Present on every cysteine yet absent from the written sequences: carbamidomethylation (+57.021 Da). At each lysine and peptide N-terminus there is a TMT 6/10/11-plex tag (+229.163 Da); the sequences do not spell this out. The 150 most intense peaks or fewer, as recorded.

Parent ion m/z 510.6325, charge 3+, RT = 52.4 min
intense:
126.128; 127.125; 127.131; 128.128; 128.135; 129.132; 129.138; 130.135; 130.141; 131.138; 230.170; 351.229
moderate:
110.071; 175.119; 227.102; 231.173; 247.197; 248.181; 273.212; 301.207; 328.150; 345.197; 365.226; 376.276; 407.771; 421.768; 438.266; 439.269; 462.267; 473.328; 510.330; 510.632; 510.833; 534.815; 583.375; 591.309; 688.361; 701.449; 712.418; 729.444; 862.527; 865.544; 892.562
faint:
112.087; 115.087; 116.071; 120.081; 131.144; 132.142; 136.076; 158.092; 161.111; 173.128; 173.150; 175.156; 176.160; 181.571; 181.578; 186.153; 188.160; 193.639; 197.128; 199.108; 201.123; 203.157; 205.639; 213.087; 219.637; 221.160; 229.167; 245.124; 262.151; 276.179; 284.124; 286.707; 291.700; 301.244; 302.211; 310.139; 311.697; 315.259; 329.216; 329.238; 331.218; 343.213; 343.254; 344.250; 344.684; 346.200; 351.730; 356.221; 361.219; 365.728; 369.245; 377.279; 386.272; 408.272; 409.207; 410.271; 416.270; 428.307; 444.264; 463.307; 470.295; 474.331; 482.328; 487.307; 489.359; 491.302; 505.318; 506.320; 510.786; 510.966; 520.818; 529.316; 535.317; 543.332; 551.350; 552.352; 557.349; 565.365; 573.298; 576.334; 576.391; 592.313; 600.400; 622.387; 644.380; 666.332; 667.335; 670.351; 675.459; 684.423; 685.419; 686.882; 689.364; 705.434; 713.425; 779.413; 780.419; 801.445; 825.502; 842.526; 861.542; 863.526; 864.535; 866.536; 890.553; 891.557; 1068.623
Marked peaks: 175.119 y1 +R, 262.151 y2 +S, 361.219 y3 +V, 462.267 y4 +T, 591.309 y5 +E, 688.361 y6 +P, 344.684 y6(2+), 801.445 y7 +I, 386.272 b1 +R, 193.639 b1(2+), 600.400 b3 +IT, 729.444 b4 +E, 365.226 b4(2+), 842.526 b5 +I, 421.768 b5(2+), 470.295 b6(2+) +P, 1068.623 b7 +E, 534.815 b7(2+), 158.092 y1-17, 245.124 y2-17, 573.298 y5-18, 670.351 y6-18, 482.328 b2-17, 583.375 b3-17, 291.700 b3-18(2+), 712.418 b4-17, 356.221 b4-18(2+), 825.502 b5-17, 576.334 b8-18(2+), 701.449 a4, 510.632 parent(3+), 310.139 internal-PET-18, 328.150 internal-PET, 112.087 imm R-17, 230.170 cleaved tag, 126.128 reporter, 127.125 reporter, 127.131 reporter, 128.128 reporter, 128.135 reporter, 129.132 reporter, 129.138 reporter, 130.135 reporter, 130.141 reporter, 131.138 reporter, 131.144 reporter, 132.142 reporter+i, 231.173 cleaved tag+i, 365.728 b4(2+)+i, 510.966 parent(3+)+i, 535.317 b7(2+)+i, 592.313 y5+i, 689.364 y6+i, 713.425 b4-17+i
Candidate sequences:
1) RITEIPETVSR (99%)
Chemical formula: C63[13C]4H117N18[15N]O21
Mass error: -1.3 ppm

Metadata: Taxonomy: Mus musculus. The sample: strain: C57BL/6J background; material: hippocampus; time: postnatal day 20; extract: total proteome (phospho-enrichment flow-through), high-pH reversed-phase fraction; tmt mix: 5 control and 5 Ndr1/2 double knockout hippocampi; fraction: high-pH fraction 4. Enzymatic digestion was performed using trypsin. Which instrument and fragmentation? Orbitrap Eclipse and HCD.